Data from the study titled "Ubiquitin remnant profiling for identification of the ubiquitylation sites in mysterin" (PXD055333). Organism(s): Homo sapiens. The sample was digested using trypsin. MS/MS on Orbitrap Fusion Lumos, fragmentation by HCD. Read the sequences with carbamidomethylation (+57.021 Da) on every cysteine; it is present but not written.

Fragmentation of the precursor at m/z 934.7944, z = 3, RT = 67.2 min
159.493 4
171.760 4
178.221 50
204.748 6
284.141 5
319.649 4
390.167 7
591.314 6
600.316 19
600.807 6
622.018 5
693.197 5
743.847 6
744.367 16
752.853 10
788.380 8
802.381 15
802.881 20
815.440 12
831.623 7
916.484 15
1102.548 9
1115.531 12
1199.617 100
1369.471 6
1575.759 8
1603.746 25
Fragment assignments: y9 at 815.440; y10 at 916.484; y11 at 1102.548; y12 at 1199.617; y12(2+) at 600.316; b8 at 1115.531; b11(2+) at 752.853; b12 at 1603.746; b12(2+) at 802.381; y12-H2O(2+) at 591.314; b11-H2O(2+) at 743.847; a12 at 1575.759; PW internal at 284.141; PEY internal at 390.167; b12(2+) M+1 at 802.881
Putative IDs:
1. REESLEK(gg)EPEYVPWTATSGPGGIR (0.90)
Chemical formula: C122H188N34O42; Precursor mass error: -0.2 ppm; Explained intensity: 69%; Bonds covered: 6 of 23; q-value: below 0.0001; From protein: Nuclear pore complex protein Nup133 (NUP133, Q8WUM0); Position in protein: 752-775; Neutral mass: 2801.361 Da; Order not fixed by the main ion series: R1-E8, P9-Y11, A16-R24